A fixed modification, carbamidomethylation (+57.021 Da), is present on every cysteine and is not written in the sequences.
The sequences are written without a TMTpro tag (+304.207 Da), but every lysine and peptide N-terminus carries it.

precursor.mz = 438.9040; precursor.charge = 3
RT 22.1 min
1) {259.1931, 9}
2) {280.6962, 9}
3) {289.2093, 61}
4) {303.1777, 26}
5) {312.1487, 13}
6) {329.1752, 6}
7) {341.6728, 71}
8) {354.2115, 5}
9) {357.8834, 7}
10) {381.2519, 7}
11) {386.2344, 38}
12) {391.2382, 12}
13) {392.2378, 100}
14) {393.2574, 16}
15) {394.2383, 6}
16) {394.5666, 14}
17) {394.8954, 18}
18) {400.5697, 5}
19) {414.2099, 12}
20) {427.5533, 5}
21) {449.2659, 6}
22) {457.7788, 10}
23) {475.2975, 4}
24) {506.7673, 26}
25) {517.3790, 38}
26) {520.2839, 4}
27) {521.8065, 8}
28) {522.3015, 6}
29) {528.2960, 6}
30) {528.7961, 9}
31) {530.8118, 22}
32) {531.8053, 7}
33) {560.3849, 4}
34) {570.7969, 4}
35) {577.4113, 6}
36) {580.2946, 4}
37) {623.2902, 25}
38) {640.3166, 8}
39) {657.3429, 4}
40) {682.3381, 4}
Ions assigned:
y2 +QR	303.1777
b2 +VR	560.3849
b2(2+)	280.6962
b5(2+) +S(ph)RE	506.7673
b6(2+) +Q	570.7969
y3-H2O	414.2099
y5-H3PO4	657.3429
y5-H3PO4(2+)	329.1752
b4-H3PO4(2+)	393.2574
b5-H3PO4(2+)	457.7788
b6-H3PO4(2+)	521.8065
Leading candidate: VRS(ph)REQR (98%)
Chemical formula: C44[13C]7H93N18[15N]2O18P | Mass error: +0.9 ppm | Matched intensity: 20% | Backbone bonds with an ion: 3 of 6 | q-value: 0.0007 | From protein: 40S ribosomal protein S26 (PF3D7_0217800, O96258) | Residues: 86-92 | Organism: Plasmodium falciparum | Measured neutral mass: 1313.690 Da | Residues the ladder does not order: V1-R2, S3-E5

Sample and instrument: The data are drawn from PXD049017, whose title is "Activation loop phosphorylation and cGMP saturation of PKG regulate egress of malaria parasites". Biological source: Plasmodium falciparum 3D7. Sample conditions: strain: 3D7; material: schizonts; treatment: compound 2 for 2 h then washout for 15 min; extract: phosphopeptides (SMOAC TiO2 and Fe-NTA), high pH reversed-phase fraction; tmt mix: PKG-GFP control, pkg T695A and pkg T695E lines (rapamycin treated), 3 biological x 2 technical replicates; fraction: 4. Digestion enzyme: trypsin. The peptide ions were fragmented by CID; the mass spectrometer was Orbitrap Eclipse.